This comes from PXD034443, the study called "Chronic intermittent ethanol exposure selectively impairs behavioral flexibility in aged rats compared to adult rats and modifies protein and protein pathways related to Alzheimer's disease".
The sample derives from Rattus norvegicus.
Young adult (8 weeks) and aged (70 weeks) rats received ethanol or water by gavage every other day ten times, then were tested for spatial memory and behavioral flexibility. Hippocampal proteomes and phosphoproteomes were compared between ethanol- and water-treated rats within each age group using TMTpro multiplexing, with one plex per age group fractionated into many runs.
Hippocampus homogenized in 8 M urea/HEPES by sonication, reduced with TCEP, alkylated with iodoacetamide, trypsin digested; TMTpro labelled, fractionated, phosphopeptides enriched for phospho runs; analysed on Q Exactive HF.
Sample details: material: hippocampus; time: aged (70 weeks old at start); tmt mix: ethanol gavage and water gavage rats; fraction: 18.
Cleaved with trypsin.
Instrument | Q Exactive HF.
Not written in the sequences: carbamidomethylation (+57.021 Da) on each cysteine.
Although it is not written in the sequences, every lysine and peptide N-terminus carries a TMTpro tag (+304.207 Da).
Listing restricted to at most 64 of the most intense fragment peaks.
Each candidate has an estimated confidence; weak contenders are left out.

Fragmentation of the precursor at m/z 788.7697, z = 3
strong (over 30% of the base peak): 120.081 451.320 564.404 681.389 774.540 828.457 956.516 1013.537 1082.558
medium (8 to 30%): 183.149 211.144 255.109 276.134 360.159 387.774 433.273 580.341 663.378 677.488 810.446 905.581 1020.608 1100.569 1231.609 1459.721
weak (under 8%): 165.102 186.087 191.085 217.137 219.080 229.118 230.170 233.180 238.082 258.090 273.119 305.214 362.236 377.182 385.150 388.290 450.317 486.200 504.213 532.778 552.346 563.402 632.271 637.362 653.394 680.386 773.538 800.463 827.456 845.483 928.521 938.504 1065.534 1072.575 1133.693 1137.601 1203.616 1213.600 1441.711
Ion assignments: y1 +K at 451.320, y2 +L at 564.404, y3 +L at 677.488, y4 +P at 774.540, y4^2 at 387.774, y5 +M at 905.581, y6 +D at 1020.608, y7 +I at 1133.693, b1 +G at 362.236, b2 +A at 433.273, b3 +F at 580.341, b4 +T at 681.389, b5 +F at 828.457, b6 +Q at 956.516, b7 +G at 1013.537, b8 +S at 1100.569, b9 +M at 1231.609, b11 +ID at 1459.721, b4-H2O at 663.378, b5-H2O at 810.446, b6-H2O at 938.504, b8-H2O at 1082.558, b9-H2O at 1213.600, b11-H2O at 1441.711, a3 at 552.346, a4 at 653.394, a5 at 800.463, a6 at 928.521, a8 at 1072.575, a9 at 1203.616, int PL-CO at 183.149, int QG at 186.087, int SM-CO at 191.085, int PL at 211.144, int SM at 219.080, int ID at 229.118, int QGS-H2O at 255.109, int QGS at 273.119, int FQ at 276.134, int MID at 360.159, int TFQ at 377.182, F immonium at 120.081, tag ion at 305.214
Call: GAFTFQGSMIDMPLLK
How sure: 99%
Mods: only the fixed ones
Precursor mass error: -0.2 ppm
Share of listed intensity explained: 92%
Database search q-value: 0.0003
From protein: Citramalyl-CoA lyase, mitochondrial (Clybl, Q5I0K3)
Location: 308-323
Residues the ladder does not order: none